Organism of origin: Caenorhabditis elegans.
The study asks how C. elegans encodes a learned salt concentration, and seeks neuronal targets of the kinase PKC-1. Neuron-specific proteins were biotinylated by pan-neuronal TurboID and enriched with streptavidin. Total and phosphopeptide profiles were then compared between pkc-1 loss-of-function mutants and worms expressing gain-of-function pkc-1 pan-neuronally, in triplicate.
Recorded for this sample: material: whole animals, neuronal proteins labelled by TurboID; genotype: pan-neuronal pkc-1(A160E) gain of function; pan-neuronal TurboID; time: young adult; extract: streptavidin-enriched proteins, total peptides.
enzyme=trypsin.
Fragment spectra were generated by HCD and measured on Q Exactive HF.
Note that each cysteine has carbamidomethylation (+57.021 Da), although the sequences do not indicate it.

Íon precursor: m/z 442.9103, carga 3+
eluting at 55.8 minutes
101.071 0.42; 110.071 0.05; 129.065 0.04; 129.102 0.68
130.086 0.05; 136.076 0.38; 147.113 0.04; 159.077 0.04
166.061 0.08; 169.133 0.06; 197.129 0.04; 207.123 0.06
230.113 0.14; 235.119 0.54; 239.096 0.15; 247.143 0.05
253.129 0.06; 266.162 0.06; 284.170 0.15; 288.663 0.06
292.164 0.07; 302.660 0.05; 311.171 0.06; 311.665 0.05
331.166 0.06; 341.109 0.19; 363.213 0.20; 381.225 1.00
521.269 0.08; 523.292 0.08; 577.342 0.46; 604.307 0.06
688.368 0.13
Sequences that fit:
1. YKTGATQPVPHK, probability 0.99
Mods: none
Matched intensity: 86%
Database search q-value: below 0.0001
Organism: Caenorhabditis elegans
Residues the ladder does not order: Y1-K2, T3-A5, P8-V9
Annotated peaks:
y_1: 147.11
y_2: 284.17
y_3: 381.23
y_5: 577.34
b_2: 292.16
b_5: 521.27
b_6(2+): 311.67
y_1-H2O: 129.10
y_1-NH3: 130.09
y_2-H2O: 266.16
y_3-H2O: 363.21
y_6-NH3: 688.37
b_6-H2O: 604.31
b_6-H2O(2+): 302.66
internal-GA: 129.07
internal-TG: 159.08
internal-PV-CO: 169.13
internal-PV: 197.13
internal-PH-CO: 207.12
internal-TQ: 230.11
internal-PH: 235.12
immonium Q: 101.07
immonium H: 110.07
immonium Y: 136.08